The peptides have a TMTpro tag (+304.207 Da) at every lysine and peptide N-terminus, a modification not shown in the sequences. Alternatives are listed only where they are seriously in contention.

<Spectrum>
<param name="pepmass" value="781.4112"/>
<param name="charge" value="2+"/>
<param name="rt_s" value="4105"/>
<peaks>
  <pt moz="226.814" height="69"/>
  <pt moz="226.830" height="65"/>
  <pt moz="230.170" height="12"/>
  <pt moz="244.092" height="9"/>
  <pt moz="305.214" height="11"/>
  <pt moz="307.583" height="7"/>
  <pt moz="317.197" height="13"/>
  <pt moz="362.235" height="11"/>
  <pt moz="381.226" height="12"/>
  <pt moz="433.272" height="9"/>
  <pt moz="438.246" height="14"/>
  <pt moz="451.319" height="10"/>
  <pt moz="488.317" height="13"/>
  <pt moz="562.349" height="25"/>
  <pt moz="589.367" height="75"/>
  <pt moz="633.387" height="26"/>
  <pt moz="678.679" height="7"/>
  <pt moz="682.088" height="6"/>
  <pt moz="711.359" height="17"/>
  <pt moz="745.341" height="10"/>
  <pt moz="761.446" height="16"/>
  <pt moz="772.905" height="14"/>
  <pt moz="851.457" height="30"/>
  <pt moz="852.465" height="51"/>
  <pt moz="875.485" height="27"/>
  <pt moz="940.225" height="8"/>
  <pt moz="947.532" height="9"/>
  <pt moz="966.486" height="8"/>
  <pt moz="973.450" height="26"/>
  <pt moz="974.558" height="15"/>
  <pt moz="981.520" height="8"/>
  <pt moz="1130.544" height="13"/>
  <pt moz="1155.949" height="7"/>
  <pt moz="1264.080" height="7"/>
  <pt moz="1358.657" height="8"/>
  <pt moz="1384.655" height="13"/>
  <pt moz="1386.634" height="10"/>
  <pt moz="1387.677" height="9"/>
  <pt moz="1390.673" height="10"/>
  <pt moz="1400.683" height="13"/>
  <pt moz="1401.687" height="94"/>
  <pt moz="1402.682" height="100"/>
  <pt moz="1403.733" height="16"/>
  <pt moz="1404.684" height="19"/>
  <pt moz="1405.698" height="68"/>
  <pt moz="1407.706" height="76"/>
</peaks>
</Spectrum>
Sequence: GAYN(deam)FDTVTLR [almost certain]
Modified residues: deamidation on N4 | Chemical formula: C64[13C]7H109N15[15N]2O22 | Cleavages seen: 6 of 10 | Protein match: ABC-type Dipeptide transport protein, periplasmic (dppA, Q6MQU9) | Measured neutral mass: 1560.808 Da | Order not shown by the fragments: F5-D6, V8-R11
Explained peaks:
305.214: whole tag
362.235: b1
433.272: b2
488.317: y4
589.367: y5
711.359: b4
772.905: p-NH3++
851.457: y7
966.486: y8
973.450: b6

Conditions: Cleavage enzyme: trypsin. The instrument was Orbitrap Fusion Lumos.